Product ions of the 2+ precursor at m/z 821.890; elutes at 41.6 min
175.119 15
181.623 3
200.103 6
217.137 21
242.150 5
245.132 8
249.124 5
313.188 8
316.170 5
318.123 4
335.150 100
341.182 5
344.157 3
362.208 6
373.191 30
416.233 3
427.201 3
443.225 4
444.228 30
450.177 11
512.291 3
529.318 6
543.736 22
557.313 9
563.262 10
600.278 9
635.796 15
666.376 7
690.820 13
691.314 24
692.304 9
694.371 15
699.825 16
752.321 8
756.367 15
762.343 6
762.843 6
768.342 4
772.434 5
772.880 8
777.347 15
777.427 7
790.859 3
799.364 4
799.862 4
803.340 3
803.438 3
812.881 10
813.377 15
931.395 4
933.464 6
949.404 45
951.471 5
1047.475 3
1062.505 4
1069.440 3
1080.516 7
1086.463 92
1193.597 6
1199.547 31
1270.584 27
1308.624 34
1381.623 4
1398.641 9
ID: MLQALHEQEIDC(cam)R [very strong, 99%]
Chemical formula: C67H111N21O23S2; Intensity explained: 87%; Bond coverage: 11 of 12; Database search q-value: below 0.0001; Precursor neutral mass: 1641.765 Da
Fragment ions:
  335.15 y(2)
  1086.46 y(8)
  949.40 y(7)
  1308.62 b(11)
  1199.55 y(9)
  444.23 b(4)
  373.19 b(3)
  1270.58 y(10)
  691.31 y(11)-NH3(2+)
  543.74 y(8)(2+)
  217.14 a(2)
  699.83 y(11)(2+)
  694.37 b(6)
  635.80 y(10)(2+)
  813.38 p-NH3(2+)
  756.37 y(12)(2+)
  175.12 y(1)
  690.82 y(11)-H2O(2+)
  450.18 y(3)
  812.88 p-H2O(2+)
  563.26 y(4)
  1398.64 y(11)
  557.31 b(5)
  600.28 y(9)(2+)
  692.30 y(5)
  313.19 internal LQA
  245.13 b(2)
  1080.52 b(9)
  666.38 a(6)
  1193.60 b(10)
  529.32 a(5)
  933.46 b(8)-H2O
  200.10 internal QA
  951.47 b(8)
  242.15 internal LQ
  931.40 y(7)-H2O
  318.12 y(2)-NH3
  1062.51 b(9)-H2O
  1381.62 y(11)-NH3
  416.23 a(4)
  427.20 b(4)-NH3
  803.34 y(6)-NH3
  1069.44 y(8)-NH3

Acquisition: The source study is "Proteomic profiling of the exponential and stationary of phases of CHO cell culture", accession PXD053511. Sample species: Cricetulus griseus. Recorded for this sample: strain: CHO-K1GS (non-antibody producing); material: cell pellet; medium: CD FortiCHO with 4 mM L-glutamine; treatment: cycloheximide before harvest; dose: 100 µg/ml for 5 min; time: 96 h (exponential phase). The peptides come from proteins digested with trypsin. The instrument in this experiment was Orbitrap Eclipse; ions were fragmented by HCD.